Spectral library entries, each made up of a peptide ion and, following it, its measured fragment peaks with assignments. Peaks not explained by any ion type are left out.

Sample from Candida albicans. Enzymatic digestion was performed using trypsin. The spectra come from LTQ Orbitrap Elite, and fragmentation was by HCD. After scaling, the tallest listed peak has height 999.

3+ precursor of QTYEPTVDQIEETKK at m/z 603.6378
101.07 235 a1+
102.06 166 E immonium
129.10 659 y1-H2O+
130.09 174 y1-NH3+
136.08 999 Y immonium
147.11 390 y1+
202.12 66 a2+
212.10 109 b2-H2O+
230.12 92 b2+
275.21 97 y2+
343.16 89 int. VDQ
376.26 122 y3+
413.21 100 int. PTVD
429.74 95 y7-NH3++
522.22 65 b4+
616.34 61 y5-H2O+
634.35 257 y5+
644.35 355 y11++
702.31 132 b6-H2O+
747.43 202 y6+
858.46 128 y7-NH3+
875.49 96 y7+
990.52 283 y8+
1044.48 59 b9-H2O+
1089.59 96 y9+
1190.63 69 y10+
Certainty: 99%

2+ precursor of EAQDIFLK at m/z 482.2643
101.07 355 Q immonium
102.06 246 a1+
120.08 999 F immonium
129.10 780 y1-H2O+
130.09 739 y1-NH3+
147.11 877 y1+
173.09 239 a2+
183.08 293 b2-H2O+
242.19 64 y2-H2O+
260.20 399 y2+
311.14 153 b3-H2O+
373.22 59 y6-H2O++
376.19 115 int. DIF
407.27 243 y3+
426.16 147 b4-H2O+
520.35 78 y4+
635.38 165 y5+
746.41 128 y6-NH3+
763.44 70 y6+
Certainty: 99%

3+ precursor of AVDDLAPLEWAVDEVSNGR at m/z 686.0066
102.06 360 E immonium
143.12 589 a2+
158.09 86 y1-NH3+
159.09 999 W immonium
171.11 286 b2+
175.12 457 y1+
282.18 88 int. LAP
300.16 93 int. DLA
340.19 353 int. PLE
344.15 205 int. DDL
346.18 116 y3+
401.17 107 b4+
433.22 239 y4+
514.26 99 b5+
526.27 93 int. PLEW
532.29 264 y5+
585.29 101 b6+
597.31 84 int. PLEWA
661.32 269 y6+
776.36 531 y7+
875.43 392 y8+
924.48 183 b9+
946.46 224 y9+
1132.54 161 y10+
Certainty: 99%

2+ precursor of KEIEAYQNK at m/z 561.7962
101.07 106 Q immonium
101.11 48 a1+
102.06 39 E immonium
129.10 999 y1-H2O+
130.09 126 y1-NH3+
136.08 177 Y immonium
147.11 179 y1+
240.14 192 b2-H2O+
241.12 57 b2-NH3+
244.13 92 y2-NH3+
258.15 70 b2+
261.16 176 y2+
353.22 46 b3-H2O+
372.19 122 y3-NH3+
389.22 51 y3+
553.28 78 precursor-NH3++
554.28 122 b5-NH3+
606.28 54 y5-NH3+
623.32 95 y5+
752.36 72 y6+
862.42 48 b7+
976.48 65 b8+
994.48 89 y8+
Certainty: 99%

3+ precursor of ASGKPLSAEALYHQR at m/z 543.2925
101.07 150 Q immonium
102.06 607 E immonium
110.07 858 H immonium
131.08 480 a2+
136.08 944 Y immonium
159.08 417 b2+
175.12 598 y1+
220.62 178 y3++
273.16 179 int. SGK
298.18 152 int. PLS
302.15 224 y4++
303.18 324 y2+
440.24 612 y3+
498.25 131 int. PLSAE
537.77 168 y9++
569.29 146 int. PLSAEA
603.30 999 y4+
641.37 119 b7+
642.84 416 y11++
716.39 569 y5+
787.42 437 y6+
912.48 173 b10+
916.46 218 y7+
970.48 561 y8-NH3+
987.50 178 y8+
1074.54 569 y9+
1187.62 140 y10+
Certainty: 99%